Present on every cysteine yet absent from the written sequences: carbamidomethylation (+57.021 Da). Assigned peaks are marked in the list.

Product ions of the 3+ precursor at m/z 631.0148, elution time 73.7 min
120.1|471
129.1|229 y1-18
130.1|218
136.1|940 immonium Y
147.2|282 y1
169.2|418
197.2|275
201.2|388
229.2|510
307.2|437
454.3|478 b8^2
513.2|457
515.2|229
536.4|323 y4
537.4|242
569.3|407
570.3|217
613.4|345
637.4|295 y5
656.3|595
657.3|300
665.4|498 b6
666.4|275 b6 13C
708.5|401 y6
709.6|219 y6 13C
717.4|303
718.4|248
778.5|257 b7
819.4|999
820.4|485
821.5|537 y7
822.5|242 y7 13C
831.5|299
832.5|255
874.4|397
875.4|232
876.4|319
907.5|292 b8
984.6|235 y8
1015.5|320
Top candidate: ERPPNAIEYLATYLLK 0.99
Chemical formula: C88H139N21O25; Theoretical neutral mass: 1890.0251 Da; Precursor error: -1.3 ppm; Cleavages seen: 8 of 15; Protein match: Protein dpy-30 homolog (A0A913WP53); Protein positions: 90-105; Protein's organism: Exaiptasia diaphana; Observed mass: 1890.023 Da; Residues the ladder does not order: E1-A6, Y13-L15

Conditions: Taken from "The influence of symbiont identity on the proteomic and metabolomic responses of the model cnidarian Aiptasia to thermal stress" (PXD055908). Biological source: Exaiptasia diaphana. Experimental condition: material: host tissue fraction (symbionts removed). Digestion protease: trypsin. Instrument used: Orbitrap Fusion Lumos. Fragmentation used: HCD. Fragment tolerance: 0.5 m/z.